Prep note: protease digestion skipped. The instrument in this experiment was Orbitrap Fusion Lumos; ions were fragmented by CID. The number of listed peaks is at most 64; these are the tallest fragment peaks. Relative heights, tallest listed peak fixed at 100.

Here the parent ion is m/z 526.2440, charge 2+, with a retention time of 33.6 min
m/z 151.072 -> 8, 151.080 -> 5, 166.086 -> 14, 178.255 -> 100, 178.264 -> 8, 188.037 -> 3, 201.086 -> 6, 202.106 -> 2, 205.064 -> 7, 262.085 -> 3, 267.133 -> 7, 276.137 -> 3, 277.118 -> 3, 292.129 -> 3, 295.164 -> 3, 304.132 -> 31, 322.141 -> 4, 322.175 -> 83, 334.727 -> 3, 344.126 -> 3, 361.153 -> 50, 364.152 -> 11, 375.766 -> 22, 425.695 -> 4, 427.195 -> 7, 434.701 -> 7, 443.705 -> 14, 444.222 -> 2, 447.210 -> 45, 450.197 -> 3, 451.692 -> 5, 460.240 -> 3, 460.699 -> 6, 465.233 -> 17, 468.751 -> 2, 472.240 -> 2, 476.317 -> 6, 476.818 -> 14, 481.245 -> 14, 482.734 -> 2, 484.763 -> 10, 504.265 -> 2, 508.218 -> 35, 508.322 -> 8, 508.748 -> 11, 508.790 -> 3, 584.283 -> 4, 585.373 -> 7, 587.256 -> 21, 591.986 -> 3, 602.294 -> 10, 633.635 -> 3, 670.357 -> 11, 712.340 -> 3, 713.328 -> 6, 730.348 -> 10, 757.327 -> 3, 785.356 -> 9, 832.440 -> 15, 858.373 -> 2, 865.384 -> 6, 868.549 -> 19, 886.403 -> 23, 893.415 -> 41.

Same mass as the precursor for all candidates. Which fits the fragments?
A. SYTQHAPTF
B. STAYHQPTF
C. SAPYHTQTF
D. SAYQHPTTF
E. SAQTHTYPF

Final answer: D, SAYQHPTTF. Looking at matched b and y ions, we get 6 for A, 6 for B, 8 for C, 14 for D and 6 for E.

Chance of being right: 0.99
Explained peaks: 447.210 [y7^2+]; 893.415 [y7]; 304.132 [b3-18]; 886.403 [b8]; 587.256 [b5]; 465.233 [y4]; 443.705 [b8^2+]; 166.086 [y1]; 602.294 [y5]; 730.348 [y6]; 785.356 [b7]; 267.133 [y2]; 434.701 [b8-18^2+]; 713.328 [y6-17]; 584.283 [y5-18]; 322.141 [b3]; 450.197 [b4]; 712.340 [y6-18]; 482.734 [y8^2+]